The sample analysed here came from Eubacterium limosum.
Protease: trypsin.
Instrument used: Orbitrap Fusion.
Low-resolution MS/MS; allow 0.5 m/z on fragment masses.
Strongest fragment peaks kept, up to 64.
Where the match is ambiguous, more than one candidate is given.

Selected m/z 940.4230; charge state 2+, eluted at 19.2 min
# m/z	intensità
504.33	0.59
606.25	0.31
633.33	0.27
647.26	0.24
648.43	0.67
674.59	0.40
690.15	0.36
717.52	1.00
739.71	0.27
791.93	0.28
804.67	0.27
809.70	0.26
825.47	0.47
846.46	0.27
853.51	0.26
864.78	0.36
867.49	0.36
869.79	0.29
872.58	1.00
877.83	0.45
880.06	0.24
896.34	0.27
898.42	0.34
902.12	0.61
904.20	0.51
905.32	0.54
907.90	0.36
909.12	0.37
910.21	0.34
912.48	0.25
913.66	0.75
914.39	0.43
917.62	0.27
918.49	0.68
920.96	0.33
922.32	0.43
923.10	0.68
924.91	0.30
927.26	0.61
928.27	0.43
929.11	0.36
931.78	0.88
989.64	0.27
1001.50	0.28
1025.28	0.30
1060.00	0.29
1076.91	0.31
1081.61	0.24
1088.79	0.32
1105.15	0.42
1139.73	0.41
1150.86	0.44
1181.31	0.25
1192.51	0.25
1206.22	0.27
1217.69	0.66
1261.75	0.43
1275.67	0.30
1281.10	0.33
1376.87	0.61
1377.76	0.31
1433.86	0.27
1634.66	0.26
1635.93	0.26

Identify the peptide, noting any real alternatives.
TETDSEENKNIDEEVK
How sure: 0.99

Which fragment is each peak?
717.52 is y12++; 931.78 is parent-H2O++; 1217.69 is y10; 1376.87 is b12; 504.33 is y4; 825.47 is y14++; 1261.75 is b11; 1088.79 is y9; 1377.76 is b12 13C; 1433.86 is y12; 846.46 is y7; 1634.66 is b14

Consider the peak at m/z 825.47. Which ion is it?
The annotation at m/z 825.47 is y14++, which stands for the last 14 residues (TDSEENKNIDEEVK), charge 2+.